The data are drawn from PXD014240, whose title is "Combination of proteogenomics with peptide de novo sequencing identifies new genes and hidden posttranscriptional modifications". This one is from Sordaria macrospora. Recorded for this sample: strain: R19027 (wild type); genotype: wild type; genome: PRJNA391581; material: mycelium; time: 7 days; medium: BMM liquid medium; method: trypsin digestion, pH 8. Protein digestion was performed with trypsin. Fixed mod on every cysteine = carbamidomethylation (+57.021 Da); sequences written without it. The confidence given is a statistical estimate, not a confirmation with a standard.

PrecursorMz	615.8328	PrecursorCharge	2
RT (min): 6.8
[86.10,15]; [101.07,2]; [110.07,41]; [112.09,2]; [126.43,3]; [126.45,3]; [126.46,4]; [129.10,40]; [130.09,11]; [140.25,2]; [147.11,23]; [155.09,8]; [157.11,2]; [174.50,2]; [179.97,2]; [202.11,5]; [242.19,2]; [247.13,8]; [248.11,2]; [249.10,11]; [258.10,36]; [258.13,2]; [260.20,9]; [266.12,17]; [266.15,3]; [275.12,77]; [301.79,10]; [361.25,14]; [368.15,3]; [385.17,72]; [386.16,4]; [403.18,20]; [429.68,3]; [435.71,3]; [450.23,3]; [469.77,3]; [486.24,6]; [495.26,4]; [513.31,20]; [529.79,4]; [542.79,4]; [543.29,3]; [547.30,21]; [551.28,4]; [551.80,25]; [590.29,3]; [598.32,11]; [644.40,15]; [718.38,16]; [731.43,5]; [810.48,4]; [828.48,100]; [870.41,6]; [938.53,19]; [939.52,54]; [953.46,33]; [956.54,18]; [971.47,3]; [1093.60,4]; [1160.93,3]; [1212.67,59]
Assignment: HHQPSPSVTLK
P(correct): 99%
Other candidates: none close
Molecular formula: C54H87N17O16; Share of listed intensity explained: 71%; Bonds covered: 8 of 10; Source protein: Uncharacterized protein (SMACR_02079, A0A8S8ZK81); Species: Sordaria macrospora
Fragment annotation: immonium L/I 86.10 | immonium Q 101.07 | immonium H 110.07 | y1-H2O 129.10 | y1-NH3 130.09 | y1 147.11 | y2-H2O 242.19 | a2 247.13 | y2 260.20 | int(HQ) 266.12 | b2 275.12 | y3 361.25 | b3-H2O 385.17 | b3-NH3 386.16 | b3 403.18 | b8++ 435.71 | y9-H2O++ 469.77 | b9++ 486.24 | y10++ 547.30 | y6 644.40 | y7 731.43 | y8-H2O 810.48 | y8 828.48 | b8 870.41 | y9-H2O 938.53 | y9-NH3 939.52 | b9-H2O 953.46 | y9 956.54 | b9 971.47 | y10 1093.60